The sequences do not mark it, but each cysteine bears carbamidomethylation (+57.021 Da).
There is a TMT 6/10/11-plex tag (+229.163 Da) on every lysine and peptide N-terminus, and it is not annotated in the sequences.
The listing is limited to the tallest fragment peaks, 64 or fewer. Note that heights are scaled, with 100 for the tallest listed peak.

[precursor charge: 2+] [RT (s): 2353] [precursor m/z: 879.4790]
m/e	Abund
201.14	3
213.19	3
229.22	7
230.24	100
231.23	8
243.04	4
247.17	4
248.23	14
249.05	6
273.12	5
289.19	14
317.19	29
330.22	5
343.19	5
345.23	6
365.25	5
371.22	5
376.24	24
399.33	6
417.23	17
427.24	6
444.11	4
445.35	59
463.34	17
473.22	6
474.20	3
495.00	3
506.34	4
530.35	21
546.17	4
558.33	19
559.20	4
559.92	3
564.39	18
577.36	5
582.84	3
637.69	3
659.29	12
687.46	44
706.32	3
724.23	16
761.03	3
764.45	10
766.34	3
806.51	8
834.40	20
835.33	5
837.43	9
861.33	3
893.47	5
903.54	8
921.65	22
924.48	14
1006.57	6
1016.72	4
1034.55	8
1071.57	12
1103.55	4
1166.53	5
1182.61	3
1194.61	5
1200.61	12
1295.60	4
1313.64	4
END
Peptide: SQIEFSLCTSK [firm]
Modifications: only the fixed ones | Formula: C71[13C]8H130N16[15N]2O24S | Calculated mass: 1756.9435 Da | Precursor mass error: -0.0 ppm | Cleavages seen: 10 of 10 | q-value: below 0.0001 | From protein: Endoplasmic reticulum aminopeptidase 1 (Erap1, Q9EQH2) | Location: 788-798 | Precursor neutral mass: 1756.943 Da
Ion assignments:
y1	376.24
y2	463.34
y3	564.39
y4	724.23
y5	837.43
y6	924.48
y7	1071.57
y8	1200.61
y9	1313.64
b1	317.19
b2	445.35
b3	558.33
b4	687.46
b5	834.40
b6	921.65
b7	1034.55
b8	1194.61
b9	1295.60
y4-H2O	706.32
y8-H2O	1182.61
b2-H2O	427.24
b6-H2O	903.54
a1	289.19
a2	417.23
a3	530.35
a4	659.29
a5	806.51
a6	893.47
a7	1006.57
b3 iso1	559.20
b5 iso1	835.33

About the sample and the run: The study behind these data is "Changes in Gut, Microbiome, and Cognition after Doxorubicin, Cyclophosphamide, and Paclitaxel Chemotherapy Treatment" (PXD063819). Sample origin: Mus musculus. Mice were treated with chemotherapy (doxorubicin, cyclophosphamide and paclitaxel) to relate intestinal inflammation, gut microbiome changes and cognitive changes. Proteins were quantified in one TMT multiplex combining treated and control samples, split into basic-pH super-fractions. Protein cleavage by trypsin. The mass spectrometer was Orbitrap Eclipse. MS2 resolution: low (0.5 m/z tolerance).